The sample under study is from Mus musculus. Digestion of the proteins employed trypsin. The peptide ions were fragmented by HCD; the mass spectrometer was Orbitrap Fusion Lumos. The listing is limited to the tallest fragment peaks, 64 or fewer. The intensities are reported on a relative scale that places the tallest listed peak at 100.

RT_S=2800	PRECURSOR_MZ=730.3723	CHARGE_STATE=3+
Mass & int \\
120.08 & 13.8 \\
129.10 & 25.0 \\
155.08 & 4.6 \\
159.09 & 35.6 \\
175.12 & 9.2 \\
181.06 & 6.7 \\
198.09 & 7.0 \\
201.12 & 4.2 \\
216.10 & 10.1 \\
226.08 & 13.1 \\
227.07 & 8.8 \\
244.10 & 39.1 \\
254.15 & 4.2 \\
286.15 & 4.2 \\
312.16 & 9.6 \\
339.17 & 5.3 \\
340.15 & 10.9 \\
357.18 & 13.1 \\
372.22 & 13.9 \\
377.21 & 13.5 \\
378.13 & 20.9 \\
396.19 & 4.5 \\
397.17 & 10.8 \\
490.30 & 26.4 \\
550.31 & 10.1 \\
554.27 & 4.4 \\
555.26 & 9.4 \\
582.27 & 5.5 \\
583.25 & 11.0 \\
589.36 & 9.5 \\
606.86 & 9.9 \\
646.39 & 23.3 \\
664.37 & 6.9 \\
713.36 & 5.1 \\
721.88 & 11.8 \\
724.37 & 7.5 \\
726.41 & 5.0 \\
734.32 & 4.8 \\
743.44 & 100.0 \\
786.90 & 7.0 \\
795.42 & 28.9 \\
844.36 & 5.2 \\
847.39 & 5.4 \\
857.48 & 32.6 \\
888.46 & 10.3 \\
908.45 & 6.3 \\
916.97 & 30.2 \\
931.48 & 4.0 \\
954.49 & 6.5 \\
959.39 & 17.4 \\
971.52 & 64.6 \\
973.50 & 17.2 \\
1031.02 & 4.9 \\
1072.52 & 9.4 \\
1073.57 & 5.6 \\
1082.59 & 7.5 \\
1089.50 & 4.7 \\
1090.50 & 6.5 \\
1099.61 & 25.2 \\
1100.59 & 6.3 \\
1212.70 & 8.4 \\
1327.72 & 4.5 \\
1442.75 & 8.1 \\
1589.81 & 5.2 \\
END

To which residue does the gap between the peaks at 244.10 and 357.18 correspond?
The difference is 113.08, which corresponds to leucine or isoleucine (L/I), residue mass 113.08.

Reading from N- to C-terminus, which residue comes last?
That is arginine (R).

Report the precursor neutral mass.
Multiplying (m/z − 1.00728) by 3 gives a neutral mass of 2188.095 Da.

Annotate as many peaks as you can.
175.12 = y1; 377.21 = y3; 490.30 = y4; 589.36 = y5; 646.39 = y6; 743.44 = y7; 372.22 = y7^2; 857.48 = y8; 971.52 = y9; 1099.61 = y10; 550.31 = y10^2; 1212.70 = y11; 606.86 = y11^2; 1327.72 = y12; 664.37 = y12^2; 1442.75 = y13; 721.88 = y13^2; 1589.81 = y14; 795.42 = y14^2; 888.46 = y15^2; 916.97 = y16^2; 973.50 = y17^2; 1031.02 = y18^2; 244.10 = b2; 357.18 = b3; 726.41 = y7-NH3; 954.49 = y9-NH3; 1082.59 = y10-NH3; 713.36 = y13-NH3^2; 786.90 = y14-NH3^2; 908.45 = y16-NH3^2; 226.08 = b2-H2O; 227.07 = b2-NH3; 339.17 = b3-H2O; 340.15 = b3-NH3; 396.19 = b4-H2O; 397.17 = b4-NH3; 582.27 = b5-H2O; 583.25 = b5-NH3; 844.36 = b7-H2O; 959.39 = b8-H2O; 724.37 = parent-H2O^3; 155.08 = internal PG; 254.15 = internal PGV; 378.13 = internal FDD; 120.08 = imm F; 159.09 = imm W

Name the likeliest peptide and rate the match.
  QDIGWFDDLKNNPGVLTTR | high, 99%

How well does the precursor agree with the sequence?
m/z calculated: 730.3710. Resulting error: +1.7 ppm.